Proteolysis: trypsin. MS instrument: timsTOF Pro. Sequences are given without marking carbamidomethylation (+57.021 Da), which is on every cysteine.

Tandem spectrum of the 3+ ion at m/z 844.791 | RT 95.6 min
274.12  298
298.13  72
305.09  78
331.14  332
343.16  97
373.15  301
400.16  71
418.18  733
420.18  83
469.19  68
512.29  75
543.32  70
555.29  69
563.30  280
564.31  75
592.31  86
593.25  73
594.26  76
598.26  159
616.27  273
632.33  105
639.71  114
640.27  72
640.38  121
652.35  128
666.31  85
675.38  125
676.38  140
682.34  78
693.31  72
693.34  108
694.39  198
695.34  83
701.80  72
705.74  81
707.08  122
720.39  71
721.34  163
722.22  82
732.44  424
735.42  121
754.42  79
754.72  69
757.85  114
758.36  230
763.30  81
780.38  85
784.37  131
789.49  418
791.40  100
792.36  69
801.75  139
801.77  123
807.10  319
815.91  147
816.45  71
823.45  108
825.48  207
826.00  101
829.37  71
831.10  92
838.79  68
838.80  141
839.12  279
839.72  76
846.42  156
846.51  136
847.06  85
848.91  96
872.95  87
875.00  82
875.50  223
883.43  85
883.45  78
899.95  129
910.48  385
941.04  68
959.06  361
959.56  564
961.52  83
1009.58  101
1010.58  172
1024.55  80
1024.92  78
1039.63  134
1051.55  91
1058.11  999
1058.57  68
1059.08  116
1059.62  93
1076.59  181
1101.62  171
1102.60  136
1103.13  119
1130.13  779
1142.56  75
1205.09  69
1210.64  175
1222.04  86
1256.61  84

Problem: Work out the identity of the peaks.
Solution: b2+ 274.12, internal CGS 305.09, b3+ 331.14, internal GSPT 343.16, b4-H2O+ 400.16, b4+ 418.18, b6-H2O+ 598.26, b6+ 616.27, internal PTPAVW 652.35, internal PDVIHL 675.38, y13++ 732.44, b8+ 784.37, y7+ 789.49, y22+++ 807.10, b15++ 815.91, y14++ 825.48, prec-H2O+++ 838.79, prec-NH3+++ 839.12, y15++ 875.00, b9+ 883.43, y17++ 959.06, y17++ 13C 959.56, y18++ 1009.58, y9+ 1039.63, y19++ 1058.11, y20++ 1101.62, y21++ 1130.13

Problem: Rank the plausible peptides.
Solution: {"LCGSPTPAVWPDVIHLPLFATLK": "very high"}